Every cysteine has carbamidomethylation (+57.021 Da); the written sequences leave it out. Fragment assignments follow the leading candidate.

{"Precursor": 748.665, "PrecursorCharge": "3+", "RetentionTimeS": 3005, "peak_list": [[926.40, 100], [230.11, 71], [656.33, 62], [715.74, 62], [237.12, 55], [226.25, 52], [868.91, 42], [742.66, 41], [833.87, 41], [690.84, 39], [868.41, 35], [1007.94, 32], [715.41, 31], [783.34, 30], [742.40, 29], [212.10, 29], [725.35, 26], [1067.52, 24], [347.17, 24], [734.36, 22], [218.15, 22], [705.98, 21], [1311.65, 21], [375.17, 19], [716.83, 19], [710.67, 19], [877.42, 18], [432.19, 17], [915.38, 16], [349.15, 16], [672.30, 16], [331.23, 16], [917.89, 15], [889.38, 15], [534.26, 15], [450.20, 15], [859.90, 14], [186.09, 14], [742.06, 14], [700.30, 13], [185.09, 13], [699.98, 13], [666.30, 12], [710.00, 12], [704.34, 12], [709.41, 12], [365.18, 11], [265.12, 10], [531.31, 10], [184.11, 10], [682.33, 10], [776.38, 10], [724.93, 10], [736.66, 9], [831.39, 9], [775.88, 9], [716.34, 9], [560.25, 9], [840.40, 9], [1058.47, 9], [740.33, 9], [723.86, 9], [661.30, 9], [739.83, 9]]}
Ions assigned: 218.15 y2 +AK, 331.23 y3 +I, 531.31 y5 +AE, 1067.52 y10, 534.26 y10^2, 1311.65 y12 +PF, 656.33 y12^2, 739.83 y13^2 +S(+79.97), 783.34 y14^2 +S, 833.87 y15^2 +T, 926.40 y17^2 +GQ, 1007.94 y18^2 +Y, 672.30 y18^3, 1058.47 y19^2 +T, 705.98 y19^3, 230.11 b3 +GAT, 450.20 b5 +YG, 690.84 y13-H3PO4^2, 734.36 y14-H3PO4^2, 889.38 y16-NH3^2, 877.42 y17-H3PO4^2, 917.89 y17-NH3^2, 212.10 b3-H2O, 375.17 b4-H2O, 432.19 b5-H2O, 560.25 b6-H2O, 661.30 b7-H2O, 742.66 parent-H2O^3, 186.09 internal GQ, 237.12 internal TY-CO, 265.12 internal TY, 349.15 internal YGQ, 740.33 y13^2 iso1
Leading candidate: GATYGQTSS(+79.97)PFGNNNHAEIAK - very high, 99%
PTMs: phosphorylation on S9
Chemical formula: C92H139N28O36P
Bond coverage: 12 of 20
Measured neutral mass: 2242.973 Da
Order not shown by the fragments: G1-A2, P10-F11, G12-H16, A17-E18, A20-K21

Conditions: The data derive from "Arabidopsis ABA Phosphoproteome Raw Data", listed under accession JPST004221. Species: Arabidopsis thaliana. Digestion of the proteins employed trypsin. Acquired on Q Exactive with HCD.